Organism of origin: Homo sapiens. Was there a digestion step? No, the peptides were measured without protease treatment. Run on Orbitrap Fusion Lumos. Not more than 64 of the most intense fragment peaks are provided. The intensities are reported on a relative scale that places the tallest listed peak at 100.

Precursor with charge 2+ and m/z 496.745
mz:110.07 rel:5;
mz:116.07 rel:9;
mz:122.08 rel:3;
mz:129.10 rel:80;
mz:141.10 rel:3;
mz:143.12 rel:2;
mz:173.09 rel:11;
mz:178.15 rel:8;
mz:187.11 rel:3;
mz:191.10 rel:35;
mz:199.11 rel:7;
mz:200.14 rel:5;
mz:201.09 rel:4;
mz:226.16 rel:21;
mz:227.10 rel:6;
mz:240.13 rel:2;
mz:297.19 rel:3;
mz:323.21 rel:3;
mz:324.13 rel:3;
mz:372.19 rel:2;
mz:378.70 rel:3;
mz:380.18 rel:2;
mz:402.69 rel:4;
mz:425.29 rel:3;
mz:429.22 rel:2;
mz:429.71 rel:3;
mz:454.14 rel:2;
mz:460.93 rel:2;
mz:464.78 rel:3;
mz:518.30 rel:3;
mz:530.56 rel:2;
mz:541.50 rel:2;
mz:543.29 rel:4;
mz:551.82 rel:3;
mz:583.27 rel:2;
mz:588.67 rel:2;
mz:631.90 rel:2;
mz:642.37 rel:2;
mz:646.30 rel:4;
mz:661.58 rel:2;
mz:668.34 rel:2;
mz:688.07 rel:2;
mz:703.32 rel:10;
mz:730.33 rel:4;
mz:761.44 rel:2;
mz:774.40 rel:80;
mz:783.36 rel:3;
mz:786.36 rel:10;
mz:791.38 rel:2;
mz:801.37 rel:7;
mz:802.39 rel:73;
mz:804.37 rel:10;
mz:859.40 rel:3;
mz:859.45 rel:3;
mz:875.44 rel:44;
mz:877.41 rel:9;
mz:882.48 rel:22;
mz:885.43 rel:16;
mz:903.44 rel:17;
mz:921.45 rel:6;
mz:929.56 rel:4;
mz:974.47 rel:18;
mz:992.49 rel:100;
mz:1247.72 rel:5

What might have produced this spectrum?
REKECGVTA
How sure: confident

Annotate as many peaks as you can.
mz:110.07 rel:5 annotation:unknown;
mz:116.07 rel:9 annotation:unknown;
mz:122.08 rel:3 annotation:unknown;
mz:129.10 rel:80 annotation:unknown;
mz:141.10 rel:3 annotation:unknown;
mz:143.12 rel:2 annotation:unknown;
mz:173.09 rel:11 annotation:y2-H2O;
mz:178.15 rel:8 annotation:unknown;
mz:187.11 rel:3 annotation:unknown;
mz:191.10 rel:35 annotation:y2;
mz:199.11 rel:7 annotation:unknown;
mz:200.14 rel:5 annotation:unknown;
mz:201.09 rel:4 annotation:unknown;
mz:226.16 rel:21 annotation:unknown;
mz:227.10 rel:6 annotation:unknown;
mz:240.13 rel:2 annotation:unknown;
mz:297.19 rel:3 annotation:unknown;
mz:323.21 rel:3 annotation:unknown;
mz:324.13 rel:3 annotation:unknown;
mz:372.19 rel:2 annotation:unknown;
mz:378.70 rel:3 annotation:unknown;
mz:380.18 rel:2 annotation:unknown;
mz:402.69 rel:4 annotation:unknown;
mz:425.29 rel:3 annotation:unknown;
mz:429.22 rel:2 annotation:unknown;
mz:429.71 rel:3 annotation:unknown;
mz:454.14 rel:2 annotation:unknown;
mz:460.93 rel:2 annotation:unknown;
mz:464.78 rel:3 annotation:unknown;
mz:518.30 rel:3 annotation:unknown;
mz:530.56 rel:2 annotation:unknown;
mz:541.50 rel:2 annotation:unknown;
mz:543.29 rel:4 annotation:b4;
mz:551.82 rel:3 annotation:unknown;
mz:583.27 rel:2 annotation:unknown;
mz:588.67 rel:2 annotation:unknown;
mz:631.90 rel:2 annotation:unknown;
mz:642.37 rel:2 annotation:unknown;
mz:646.30 rel:4 annotation:b5;
mz:661.58 rel:2 annotation:unknown;
mz:668.34 rel:2 annotation:unknown;
mz:688.07 rel:2 annotation:unknown;
mz:703.32 rel:10 annotation:b6;
mz:730.33 rel:4 annotation:unknown;
mz:761.44 rel:2 annotation:unknown;
mz:774.40 rel:80 annotation:a7;
mz:783.36 rel:3 annotation:unknown;
mz:786.36 rel:10 annotation:unknown;
mz:791.38 rel:2 annotation:unknown;
mz:801.37 rel:7 annotation:unknown;
mz:802.39 rel:73 annotation:b7;
mz:804.37 rel:10 annotation:unknown;
mz:859.40 rel:3 annotation:unknown;
mz:859.45 rel:3 annotation:unknown;
mz:875.44 rel:44 annotation:a8;
mz:877.41 rel:9 annotation:unknown;
mz:882.48 rel:22 annotation:unknown;
mz:885.43 rel:16 annotation:b8-H2O;
mz:903.44 rel:17 annotation:b8;
mz:921.45 rel:6 annotation:unknown;
mz:929.56 rel:4 annotation:unknown;
mz:974.47 rel:18 annotation:unknown;
mz:992.49 rel:100 annotation:prec;
mz:1247.72 rel:5 annotation:unknown

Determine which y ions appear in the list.
y2.